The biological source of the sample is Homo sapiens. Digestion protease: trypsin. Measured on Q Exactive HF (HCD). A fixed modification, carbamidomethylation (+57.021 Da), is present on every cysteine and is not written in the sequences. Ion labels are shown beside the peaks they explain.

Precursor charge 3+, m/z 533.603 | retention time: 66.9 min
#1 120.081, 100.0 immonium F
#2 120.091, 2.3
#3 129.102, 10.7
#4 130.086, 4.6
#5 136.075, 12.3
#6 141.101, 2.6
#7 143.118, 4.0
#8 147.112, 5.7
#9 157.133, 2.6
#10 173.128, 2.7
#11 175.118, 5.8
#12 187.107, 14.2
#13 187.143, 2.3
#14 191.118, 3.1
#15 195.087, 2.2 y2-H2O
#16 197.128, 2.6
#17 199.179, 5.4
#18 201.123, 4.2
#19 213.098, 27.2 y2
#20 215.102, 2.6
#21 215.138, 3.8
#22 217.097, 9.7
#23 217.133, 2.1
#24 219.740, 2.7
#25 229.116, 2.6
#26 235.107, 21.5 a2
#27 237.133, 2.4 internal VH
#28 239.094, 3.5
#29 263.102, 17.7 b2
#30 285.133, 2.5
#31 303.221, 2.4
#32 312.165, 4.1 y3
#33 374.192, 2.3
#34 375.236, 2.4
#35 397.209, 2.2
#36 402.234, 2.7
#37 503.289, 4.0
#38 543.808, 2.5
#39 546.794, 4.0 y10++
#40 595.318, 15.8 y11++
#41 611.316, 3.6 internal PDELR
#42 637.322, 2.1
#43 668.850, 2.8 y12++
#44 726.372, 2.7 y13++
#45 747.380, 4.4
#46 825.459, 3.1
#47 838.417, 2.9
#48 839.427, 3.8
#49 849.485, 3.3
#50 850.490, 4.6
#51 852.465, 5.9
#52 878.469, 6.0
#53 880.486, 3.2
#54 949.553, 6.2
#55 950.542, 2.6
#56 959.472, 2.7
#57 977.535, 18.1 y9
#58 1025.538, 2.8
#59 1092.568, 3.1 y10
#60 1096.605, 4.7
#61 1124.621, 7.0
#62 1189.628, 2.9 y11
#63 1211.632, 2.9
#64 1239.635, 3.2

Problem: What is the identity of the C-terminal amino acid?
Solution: G, that is, glycine.

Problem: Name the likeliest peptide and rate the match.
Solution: FDFPDELRPAVVHG
P(correct): 0.99
Other possibilities: none

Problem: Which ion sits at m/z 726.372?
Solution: Ion y13++ is the peak at m/z 726.372: the last 13 residues (DFPDELRPAVVHG), charge 2+.

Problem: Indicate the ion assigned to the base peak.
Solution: Ion immonium F is the peak at m/z 120.081: the immonium ion of phenylalanine.

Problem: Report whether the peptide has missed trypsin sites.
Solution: No missed sites.

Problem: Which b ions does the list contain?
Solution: b2.